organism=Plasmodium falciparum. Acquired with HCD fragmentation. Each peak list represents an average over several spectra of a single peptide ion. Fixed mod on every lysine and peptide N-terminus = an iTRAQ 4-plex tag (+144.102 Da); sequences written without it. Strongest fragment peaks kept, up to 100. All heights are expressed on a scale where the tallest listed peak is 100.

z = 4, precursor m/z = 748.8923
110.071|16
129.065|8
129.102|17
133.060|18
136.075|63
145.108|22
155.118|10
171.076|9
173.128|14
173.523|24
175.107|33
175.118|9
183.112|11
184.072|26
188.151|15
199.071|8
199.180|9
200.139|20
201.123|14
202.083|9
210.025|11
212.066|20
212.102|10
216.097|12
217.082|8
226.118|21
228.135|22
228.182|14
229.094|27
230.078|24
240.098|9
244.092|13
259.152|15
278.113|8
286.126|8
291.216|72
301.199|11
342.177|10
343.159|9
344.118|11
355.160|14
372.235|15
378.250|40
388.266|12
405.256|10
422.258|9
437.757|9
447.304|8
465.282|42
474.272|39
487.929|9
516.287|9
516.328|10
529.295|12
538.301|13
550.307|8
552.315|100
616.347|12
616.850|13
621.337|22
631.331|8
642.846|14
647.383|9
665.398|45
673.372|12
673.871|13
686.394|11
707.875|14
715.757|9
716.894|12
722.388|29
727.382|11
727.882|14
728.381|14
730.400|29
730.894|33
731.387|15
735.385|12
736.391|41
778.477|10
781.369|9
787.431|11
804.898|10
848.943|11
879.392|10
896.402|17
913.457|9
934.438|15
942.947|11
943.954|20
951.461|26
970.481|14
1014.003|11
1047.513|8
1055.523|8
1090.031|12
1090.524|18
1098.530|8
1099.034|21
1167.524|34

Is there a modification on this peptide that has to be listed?
No, nothing to report.

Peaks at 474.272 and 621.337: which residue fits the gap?
Delta = 147.065; match: phenylalanine (F) (residue mass 147.068).

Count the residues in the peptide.
The peptide is 23 residues long.

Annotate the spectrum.
291.216 is y1; 378.250 is y2; 465.282 is y3; 552.315 is y4; 665.398 is y5; 778.477 is y6; 474.272 is b3; 621.337 is b4; 722.388 is b5; 951.461 is b7; 1098.530 is b8; 736.391 is b10²⁺; 848.943 is b12²⁺; 913.457 is b13²⁺; 970.481 is b14²⁺; 1014.003 is b15²⁺; 647.383 is y5-H2O; 934.438 is b7-NH3; 727.382 is b10-H2O²⁺; 727.882 is b10-NH3²⁺; 1055.523 is b16-H2O²⁺; 1099.034 is b17-H2O²⁺; 355.160 is internal PQE; 145.108 is whole tag; 728.381 is b10-NH3²⁺ isotope

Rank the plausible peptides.
TIDFTNDFTKPQENSTSILSSSK
Conf.: 0.99

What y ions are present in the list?
y1, y2, y3, y4, y5 and y6.